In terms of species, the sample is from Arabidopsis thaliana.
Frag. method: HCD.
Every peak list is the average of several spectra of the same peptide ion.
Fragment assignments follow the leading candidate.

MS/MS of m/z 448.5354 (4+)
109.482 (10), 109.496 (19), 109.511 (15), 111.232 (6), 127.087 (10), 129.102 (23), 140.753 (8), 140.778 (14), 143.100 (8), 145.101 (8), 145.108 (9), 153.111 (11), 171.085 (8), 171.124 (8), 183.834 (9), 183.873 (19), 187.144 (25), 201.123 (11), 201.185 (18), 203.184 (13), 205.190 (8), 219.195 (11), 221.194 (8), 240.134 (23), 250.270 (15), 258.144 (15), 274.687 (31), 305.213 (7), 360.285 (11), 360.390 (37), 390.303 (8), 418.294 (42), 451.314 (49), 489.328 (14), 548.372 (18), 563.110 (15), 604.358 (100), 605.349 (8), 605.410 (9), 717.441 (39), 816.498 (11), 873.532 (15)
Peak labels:
604.358 b3
451.314 y1
418.294 b1
717.441 b4
274.687 y2^2+
240.134 int. GVT-H2O
548.372 y2
873.532 b6
258.144 int. GVT
489.328 b2
816.498 b5
201.123 int. VT
390.303 a1
305.213 cleaved tag
First choice: (+304.21)-LADLVGVTLGPK(+304.21) - high
Chemical formula: C68[13C]14H143N19[15N]2O22
Bond coverage: 8 of 11
Stretches of unproven order: V7-G10